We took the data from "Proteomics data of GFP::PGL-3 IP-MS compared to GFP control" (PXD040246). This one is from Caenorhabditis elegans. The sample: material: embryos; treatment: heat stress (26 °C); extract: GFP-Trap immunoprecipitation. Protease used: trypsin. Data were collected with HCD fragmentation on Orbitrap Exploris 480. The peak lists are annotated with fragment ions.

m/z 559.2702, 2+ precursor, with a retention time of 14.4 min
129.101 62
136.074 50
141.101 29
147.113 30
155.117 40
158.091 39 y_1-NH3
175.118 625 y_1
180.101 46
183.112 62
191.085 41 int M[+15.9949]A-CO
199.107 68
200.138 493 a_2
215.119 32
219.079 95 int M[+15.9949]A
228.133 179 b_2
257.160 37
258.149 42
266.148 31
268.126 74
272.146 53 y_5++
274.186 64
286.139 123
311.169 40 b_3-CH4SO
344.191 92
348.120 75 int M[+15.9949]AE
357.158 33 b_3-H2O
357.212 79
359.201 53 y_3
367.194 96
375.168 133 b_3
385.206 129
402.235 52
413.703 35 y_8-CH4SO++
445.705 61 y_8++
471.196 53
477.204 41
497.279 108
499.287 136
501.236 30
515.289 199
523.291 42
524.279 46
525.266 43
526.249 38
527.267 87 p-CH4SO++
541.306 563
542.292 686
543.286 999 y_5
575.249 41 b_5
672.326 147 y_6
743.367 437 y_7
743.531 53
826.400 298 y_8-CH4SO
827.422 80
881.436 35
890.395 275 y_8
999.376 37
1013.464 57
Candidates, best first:
  NLM[+15.9949]AEPSPSR - very strong, 99%
Modified residues: oxidation on M3
Theoretical neutral mass: 1116.5234 Da
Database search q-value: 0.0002
From protein: Putative thiosulfate sulfurtransferase mpst-1 (mpst-1, O17730)
Residues: 54-63
Taxon: Caenorhabditis elegans
Observed mass: 1116.526 Da
Order taken from the database: N1-L2, P6-S7, P8-S9